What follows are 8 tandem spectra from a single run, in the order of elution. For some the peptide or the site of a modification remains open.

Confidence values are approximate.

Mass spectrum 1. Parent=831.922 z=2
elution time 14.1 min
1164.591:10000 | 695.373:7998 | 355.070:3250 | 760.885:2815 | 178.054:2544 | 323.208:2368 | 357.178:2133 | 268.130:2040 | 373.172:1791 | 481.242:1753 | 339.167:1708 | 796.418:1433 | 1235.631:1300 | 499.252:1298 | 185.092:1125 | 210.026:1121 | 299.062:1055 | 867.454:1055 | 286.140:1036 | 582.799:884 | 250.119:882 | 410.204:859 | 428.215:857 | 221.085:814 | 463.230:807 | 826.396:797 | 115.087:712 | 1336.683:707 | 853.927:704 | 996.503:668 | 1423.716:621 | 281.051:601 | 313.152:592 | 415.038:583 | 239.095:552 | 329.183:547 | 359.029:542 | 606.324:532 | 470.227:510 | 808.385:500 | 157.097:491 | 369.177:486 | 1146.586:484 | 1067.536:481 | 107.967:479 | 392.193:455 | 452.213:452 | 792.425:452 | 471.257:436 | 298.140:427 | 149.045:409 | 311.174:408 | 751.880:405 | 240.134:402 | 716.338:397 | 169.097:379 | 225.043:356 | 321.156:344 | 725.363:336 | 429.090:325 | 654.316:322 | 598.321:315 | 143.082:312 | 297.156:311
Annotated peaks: 373.17 is y4; 598.32 is y6; 695.37 is y7; 796.42 is y8; 867.45 is y9; 996.50 is y10; 1067.54 is y11; 1164.59 is y12; 582.80 is y12^2; 1235.63 is y13; 1336.68 is y14; 1423.72 is y15; 760.89 is y16^2; 143.08 is b2; 240.13 is b3; 428.22 is b5; 499.25 is b6; 1146.59 is y12-18; 751.88 is y16-18^2; 410.20 is b5-18; 481.24 is b6-18; 115.09 is a2; 471.26 is a6; 157.10 is int(PS-28); 169.10 is int(AP); 185.09 is int(PS); 268.13 is int(PST-18); 286.14 is int(PST); 298.14 is int(PAE); 323.21 is int(PPK); 357.18 is int(APST); 369.18 is int(APAE); 470.23 is int(PAEAT); 606.32 is int(PPKPGE)
Likeliest peptide: AAPSTAPAEATPPKPGEA
Posterior probability: 0.98
Calculated monoisotopic mass: 1661.8261 Da | Neutral mass: 1661.829 Da | Cleavage: one end was not made by the enzyme

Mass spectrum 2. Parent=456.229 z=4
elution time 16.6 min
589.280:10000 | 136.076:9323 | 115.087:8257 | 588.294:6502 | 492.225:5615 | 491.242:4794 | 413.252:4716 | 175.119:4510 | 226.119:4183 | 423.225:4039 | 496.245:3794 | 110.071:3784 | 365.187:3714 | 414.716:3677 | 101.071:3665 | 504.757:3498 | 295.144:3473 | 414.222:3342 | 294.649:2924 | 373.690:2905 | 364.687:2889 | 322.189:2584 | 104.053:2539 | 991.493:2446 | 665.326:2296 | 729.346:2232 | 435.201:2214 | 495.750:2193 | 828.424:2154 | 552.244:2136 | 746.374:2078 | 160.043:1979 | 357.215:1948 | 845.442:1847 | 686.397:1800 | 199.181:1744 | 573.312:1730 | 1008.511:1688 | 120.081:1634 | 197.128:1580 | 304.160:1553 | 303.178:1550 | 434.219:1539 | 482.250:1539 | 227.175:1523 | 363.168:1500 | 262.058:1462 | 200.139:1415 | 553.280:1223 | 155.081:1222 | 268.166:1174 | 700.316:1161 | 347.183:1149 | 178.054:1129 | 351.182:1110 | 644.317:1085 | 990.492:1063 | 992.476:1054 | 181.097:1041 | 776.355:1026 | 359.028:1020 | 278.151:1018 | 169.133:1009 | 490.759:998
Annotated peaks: 175.12 is y1; 303.18 is y2; 434.22 is y3; 491.24 is y4; 588.29 is y5; 294.65 is y5^2; 746.37 is b6; 373.69 is b6^2; 845.44 is b7; 423.23 is b7^2; 1008.51 is b8; 504.76 is b8^2; 553.28 is b9^2; 347.18 is b3-18; 729.35 is b6-17; 364.69 is b6-18^2; 828.42 is b7-17; 414.22 is b7-18^2; 414.72 is b7-17^2; 990.49 is b8-18; 495.75 is b8-18^2; 496.25 is b8-17^2; 101.07 is a1; 200.14 is a2; 155.08 is int(PG); 226.12 is int(PQ); 644.32 is int(PFHVY); 104.05 is imm(M); 110.07 is imm(H); 120.08 is imm(F); 136.08 is imm(Y); 365.19 is b6-18^2 isotope; 991.49 is b8-18 isotope
Likeliest peptide: QVHPFHVYPQPGMQR via the M+1 peak
Posterior probability: 0.80
Other possibilities: something unlisted, 0.20
Neutral mass: 1820.887 Da (M+1 peak)

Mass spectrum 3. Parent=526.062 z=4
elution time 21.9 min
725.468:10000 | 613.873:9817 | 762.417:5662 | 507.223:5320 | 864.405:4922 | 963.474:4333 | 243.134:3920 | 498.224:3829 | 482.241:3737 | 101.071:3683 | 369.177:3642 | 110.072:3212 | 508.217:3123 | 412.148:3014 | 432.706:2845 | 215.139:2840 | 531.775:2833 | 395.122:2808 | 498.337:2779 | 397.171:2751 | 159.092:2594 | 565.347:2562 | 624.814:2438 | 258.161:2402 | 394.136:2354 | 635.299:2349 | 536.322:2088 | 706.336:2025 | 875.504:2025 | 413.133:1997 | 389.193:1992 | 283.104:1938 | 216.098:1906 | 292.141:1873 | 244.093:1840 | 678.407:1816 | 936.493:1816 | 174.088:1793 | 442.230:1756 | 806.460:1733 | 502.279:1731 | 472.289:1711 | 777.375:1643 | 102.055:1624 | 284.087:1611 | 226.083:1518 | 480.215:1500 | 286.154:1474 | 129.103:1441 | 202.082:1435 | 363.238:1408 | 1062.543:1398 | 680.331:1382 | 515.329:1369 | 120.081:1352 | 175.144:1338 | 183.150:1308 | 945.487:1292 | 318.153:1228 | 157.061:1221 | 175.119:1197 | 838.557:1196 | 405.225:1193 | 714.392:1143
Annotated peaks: 175.12 is y1; 515.33 is y4; 725.47 is y6; 363.24 is y6^2; 838.56 is y7; 565.35 is y10^2; 613.87 is y11^2; 536.32 is b6; 762.42 is b8; 875.50 is b9; 292.14 is int(PGH); 389.19 is int(PPGH); 405.23 is int(PGHI); 502.28 is int(PPGHI); 101.07 is imm(Q); 102.06 is imm(E); 110.07 is imm(H)
Likeliest peptide: KPGPVGPELPPGHIPIQVIR
Posterior probability: 0.90
Calculated monoisotopic mass: 2100.2208 Da | Neutral mass: 2100.219 Da | Cleavage: one end was not made by the enzyme

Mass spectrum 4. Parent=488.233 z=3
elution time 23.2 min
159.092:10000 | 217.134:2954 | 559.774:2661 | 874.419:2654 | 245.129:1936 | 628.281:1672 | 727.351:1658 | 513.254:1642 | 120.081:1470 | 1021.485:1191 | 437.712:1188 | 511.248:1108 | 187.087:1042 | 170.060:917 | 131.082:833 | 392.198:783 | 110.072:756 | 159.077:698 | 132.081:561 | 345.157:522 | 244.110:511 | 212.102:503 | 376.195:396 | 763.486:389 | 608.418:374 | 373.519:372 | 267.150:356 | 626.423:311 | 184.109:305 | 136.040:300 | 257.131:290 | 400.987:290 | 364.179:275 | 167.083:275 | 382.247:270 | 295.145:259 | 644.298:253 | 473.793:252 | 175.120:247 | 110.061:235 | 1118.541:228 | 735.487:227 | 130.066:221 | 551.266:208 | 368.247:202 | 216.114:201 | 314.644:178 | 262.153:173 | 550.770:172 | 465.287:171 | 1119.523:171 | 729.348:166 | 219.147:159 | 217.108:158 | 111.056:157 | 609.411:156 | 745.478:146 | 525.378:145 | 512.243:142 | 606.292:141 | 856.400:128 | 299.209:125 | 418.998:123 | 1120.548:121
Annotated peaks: 175.12 is y1; 262.15 is y2; 376.20 is y3; 513.25 is y4; 257.13 is y4^2; 628.28 is y5; 314.64 is y5^2; 727.35 is y6; 364.18 is y6^2; 874.42 is y7; 437.71 is y7^2; 1021.49 is y8; 511.25 is y8^2; 1118.54 is y9; 559.77 is y9^2; 373.52 is y9^3; 159.08 is b2; 345.16 is b3; 550.77 is y9-18^2; 551.27 is y9-17^2; 644.30 is y10-17^2; 131.08 is a2; 216.11 is int(GW-28); 217.13 is int(PF-28); 244.11 is int(GW); 245.13 is int(PF); 267.15 is int(FF-28); 295.15 is int(FF); 392.20 is int(PFF); 606.29 is int(PFFVD); 110.07 is imm(H); 120.08 is imm(F); 159.09 is imm(W)
Likeliest peptide: TGWPFFVDHNSR
Posterior probability: 0.99
Calculated monoisotopic mass: 1461.6789 Da | Neutral mass: 1461.677 Da | Cleavage: one end was not made by the enzyme

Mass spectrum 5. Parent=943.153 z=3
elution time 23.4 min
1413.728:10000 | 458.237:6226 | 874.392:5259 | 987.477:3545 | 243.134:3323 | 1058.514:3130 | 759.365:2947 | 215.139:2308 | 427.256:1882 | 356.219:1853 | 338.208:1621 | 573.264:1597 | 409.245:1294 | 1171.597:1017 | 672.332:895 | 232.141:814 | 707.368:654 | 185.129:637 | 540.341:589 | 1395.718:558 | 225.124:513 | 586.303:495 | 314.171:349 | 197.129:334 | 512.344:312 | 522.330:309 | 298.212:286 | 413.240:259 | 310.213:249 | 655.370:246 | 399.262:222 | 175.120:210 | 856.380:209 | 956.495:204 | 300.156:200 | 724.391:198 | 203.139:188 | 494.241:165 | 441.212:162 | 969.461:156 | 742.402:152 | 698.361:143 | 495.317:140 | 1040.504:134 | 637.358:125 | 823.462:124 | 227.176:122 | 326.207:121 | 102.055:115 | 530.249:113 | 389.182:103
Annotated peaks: 175.12 is y1; 232.14 is y2; 458.24 is y4; 573.26 is y5; 672.33 is y6; 759.37 is y7; 874.39 is y8; 987.48 is y9; 494.24 is y9^2; 1058.51 is y10; 1171.60 is y11; 586.30 is y11^2; 1413.73 is y13; 707.37 is y13^2; 441.21 is y4-17; 856.38 is y8-18; 969.46 is y9-18; 1040.50 is y10-18; 1395.72 is b11-17; 698.36 is b11-17^2; 185.13 is int(LA); 197.13 is int(LT-18); 215.14 is int(LT); 225.12 is int(IE-18); 227.18 is int(LL); 243.13 is int(IE); 298.21 is int(LLA); 300.16 is int(ALD); 338.21 is int(ELL-18); 356.22 is int(ELL); 413.24 is int(LALD); 427.26 is int(ELLA); 102.06 is imm(E)
Likeliest peptide: KYLMIEEYLTKELLALDSVDPEGR via the M+2 peak
Posterior probability: 0.90
Calculated monoisotopic mass: 2824.4568 Da | Neutral mass: 2826.437 Da (M+2 peak)

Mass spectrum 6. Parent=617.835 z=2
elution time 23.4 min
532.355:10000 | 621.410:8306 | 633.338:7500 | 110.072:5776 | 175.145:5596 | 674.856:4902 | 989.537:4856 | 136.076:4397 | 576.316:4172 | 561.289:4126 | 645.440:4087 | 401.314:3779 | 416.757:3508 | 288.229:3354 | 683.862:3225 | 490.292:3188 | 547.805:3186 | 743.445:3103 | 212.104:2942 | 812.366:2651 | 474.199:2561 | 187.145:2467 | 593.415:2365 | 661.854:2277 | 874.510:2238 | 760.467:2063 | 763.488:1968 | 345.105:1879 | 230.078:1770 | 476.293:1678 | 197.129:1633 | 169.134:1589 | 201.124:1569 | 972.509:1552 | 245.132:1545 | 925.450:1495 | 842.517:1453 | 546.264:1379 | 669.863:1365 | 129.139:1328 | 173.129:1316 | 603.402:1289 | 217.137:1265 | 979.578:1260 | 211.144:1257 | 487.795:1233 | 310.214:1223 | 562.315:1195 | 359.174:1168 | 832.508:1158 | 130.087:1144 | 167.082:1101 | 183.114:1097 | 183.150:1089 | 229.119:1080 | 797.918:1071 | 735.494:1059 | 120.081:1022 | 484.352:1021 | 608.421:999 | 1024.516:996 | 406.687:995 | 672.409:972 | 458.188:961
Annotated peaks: 546.26 is y5; 812.37 is y7; 406.69 is y7^2; 925.45 is y8; 1024.52 is y9; 561.29 is y10^2; 211.14 is b2; 310.21 is b3; 183.15 is a2; 110.07 is imm(H)
Likeliest peptide: IPVLHEGAENR
Posterior probability: 0.60
Other possibilities: something unlisted, 0.40
Neutral mass: 1233.655 Da

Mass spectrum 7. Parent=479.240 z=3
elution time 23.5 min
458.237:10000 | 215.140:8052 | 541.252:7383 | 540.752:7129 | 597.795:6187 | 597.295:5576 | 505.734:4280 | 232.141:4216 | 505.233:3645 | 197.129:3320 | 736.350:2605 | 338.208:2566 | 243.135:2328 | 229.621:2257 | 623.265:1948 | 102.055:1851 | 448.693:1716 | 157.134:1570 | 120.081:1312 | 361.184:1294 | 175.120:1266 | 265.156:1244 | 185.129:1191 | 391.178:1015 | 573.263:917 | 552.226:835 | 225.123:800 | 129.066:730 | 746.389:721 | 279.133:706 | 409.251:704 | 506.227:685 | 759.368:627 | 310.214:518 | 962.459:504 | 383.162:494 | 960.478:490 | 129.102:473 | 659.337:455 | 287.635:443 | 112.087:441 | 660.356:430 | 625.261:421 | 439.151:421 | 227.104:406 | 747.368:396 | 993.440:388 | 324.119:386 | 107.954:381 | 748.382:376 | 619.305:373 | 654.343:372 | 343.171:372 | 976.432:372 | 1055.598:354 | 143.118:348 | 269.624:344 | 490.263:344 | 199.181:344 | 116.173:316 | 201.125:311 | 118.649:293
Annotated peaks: 175.12 is y1; 232.14 is y2; 361.18 is y3; 458.24 is y4; 229.62 is y4^2; 573.26 is y5; 759.37 is y7; 448.69 is y8^2; 505.23 is y9^2; 540.75 is y10^2; 597.30 is y11^2; 243.14 is b2; 343.17 is y3-18; 225.12 is b2-18; 338.21 is b3-18; 659.34 is b6-18; 102.06 is a1; 215.14 is a2; 157.13 is int(LA-28); 185.13 is int(LA); 227.10 is int(PE); 324.12 is int(D[Cation:Na]SV); 112.09 is imm(R-17); 505.73 is y9^2 isotope; 541.25 is y10^2 isotope; 597.80 is y11^2 isotope
Likeliest peptide: ELLALDSVDPEGR and a sodium ion in place of a proton (+21.982 Da), position not fixed by the fragments
Posterior probability: 0.90
Neutral mass: 1434.698 Da

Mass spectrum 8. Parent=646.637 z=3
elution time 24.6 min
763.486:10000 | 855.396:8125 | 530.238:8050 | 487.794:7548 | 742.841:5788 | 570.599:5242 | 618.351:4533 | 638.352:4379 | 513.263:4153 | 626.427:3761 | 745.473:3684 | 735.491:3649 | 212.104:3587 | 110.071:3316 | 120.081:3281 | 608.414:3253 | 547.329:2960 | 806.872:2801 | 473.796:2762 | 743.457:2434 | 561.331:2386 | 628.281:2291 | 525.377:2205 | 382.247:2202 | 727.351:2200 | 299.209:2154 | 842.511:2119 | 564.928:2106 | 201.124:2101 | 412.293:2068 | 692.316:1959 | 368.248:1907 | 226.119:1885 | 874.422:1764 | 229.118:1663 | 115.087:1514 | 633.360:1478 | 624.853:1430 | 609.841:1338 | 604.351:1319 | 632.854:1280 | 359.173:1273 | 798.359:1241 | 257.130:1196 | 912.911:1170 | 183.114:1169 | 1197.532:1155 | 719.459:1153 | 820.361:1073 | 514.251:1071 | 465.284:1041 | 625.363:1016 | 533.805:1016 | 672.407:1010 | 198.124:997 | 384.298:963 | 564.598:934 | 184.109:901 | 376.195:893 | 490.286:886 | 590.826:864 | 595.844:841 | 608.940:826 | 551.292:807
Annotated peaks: -
Likeliest peptide: not identified
Neutral mass: 1936.889 Da

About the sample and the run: Origin (species): Homo sapiens. The study asks which BAG3 residues are phosphorylated by CaMKII, a kinase activated during proteasome inhibition. FLAG-tagged BAG3 was co-expressed in HEK293 cells with an empty Myc vector or with CaMKIIβ or CaMKIIδ (D-S) Myc constructs. BAG3 was then immunopurified and its phosphosites were mapped by LC-MS/MS. The protease used was trypsin. Setup: Q Exactive, HCD.